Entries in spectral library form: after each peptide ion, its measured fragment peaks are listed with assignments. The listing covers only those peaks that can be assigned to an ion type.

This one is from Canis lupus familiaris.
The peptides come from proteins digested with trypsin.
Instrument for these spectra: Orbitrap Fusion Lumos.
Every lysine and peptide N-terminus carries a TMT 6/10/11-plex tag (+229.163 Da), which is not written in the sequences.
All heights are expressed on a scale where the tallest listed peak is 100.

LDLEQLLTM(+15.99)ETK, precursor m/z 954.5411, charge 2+
1386.798|6.5 y10-CH4SO
1155.684|7.3 b8
1144.681|12.9 y8-CH4SO
1054.634|14.5 b7
941.551|24.9 b6
922.543|100.0 p-CH4SO++
903.539|11.0 y6-CH4SO
828.469|24.7 b5
800.473|5.3 a5
790.452|18.0 y5-CH4SO
700.408|17.6 b4
689.407|9.9 y4-CH4SO
672.411|7.1 a4
606.366|8.6 y3
571.365|10.5 b3
477.323|12.8 y2
458.281|29.0 b2
376.276|11.0 y1
343.255|8.3 b1
315.260|4.5 a1
230.170|27.2 cleaved tag
Confidence: high, 99%